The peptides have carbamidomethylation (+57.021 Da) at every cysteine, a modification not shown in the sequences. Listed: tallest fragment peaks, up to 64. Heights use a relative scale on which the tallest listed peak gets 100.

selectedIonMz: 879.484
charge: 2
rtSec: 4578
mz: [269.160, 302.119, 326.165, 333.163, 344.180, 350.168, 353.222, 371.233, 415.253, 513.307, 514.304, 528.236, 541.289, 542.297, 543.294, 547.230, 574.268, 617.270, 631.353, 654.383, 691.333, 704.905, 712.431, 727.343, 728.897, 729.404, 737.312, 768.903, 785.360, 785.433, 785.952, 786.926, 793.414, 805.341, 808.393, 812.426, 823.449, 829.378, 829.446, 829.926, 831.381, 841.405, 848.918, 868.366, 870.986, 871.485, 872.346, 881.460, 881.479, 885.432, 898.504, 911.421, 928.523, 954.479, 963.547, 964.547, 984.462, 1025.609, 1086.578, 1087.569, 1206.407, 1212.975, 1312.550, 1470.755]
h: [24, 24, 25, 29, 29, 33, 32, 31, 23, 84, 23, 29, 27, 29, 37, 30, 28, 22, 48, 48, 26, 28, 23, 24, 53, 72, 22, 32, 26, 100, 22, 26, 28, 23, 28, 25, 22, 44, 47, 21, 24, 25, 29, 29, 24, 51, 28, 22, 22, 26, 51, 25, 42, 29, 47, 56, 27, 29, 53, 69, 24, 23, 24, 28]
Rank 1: TSLLGSIGMLNSAPQLR
Probability correct: 99%
Alternatives: none in contention
Modified residues: none
Elemental formula: C75H132N22O24S
Calculated mass: 1756.9506 Da
Protein match: WD repeat-containing protein 7 (WDR7, Q9Y4E6)
Species: Homo sapiens
Cleavage: one end was not made by the enzyme
Fragment assignments:
513.307	y(4)+
785.433	y(7)+
898.504	y(8)+
1086.578	y(10)+
728.897	y(14)++
415.253	b(4)+
729.404	b(8)+
1087.569	b(11)+
1470.755	b(15)+
881.479	y(8)-NH3+
541.289	b(6)-H2O+
654.383	b(7)-H2O+
870.986	prec-NH3++

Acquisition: This sample is of Homo sapiens origin. The sample: material: esophagogastric junction tissue. Digestion: trypsin. Instrument: autoflex.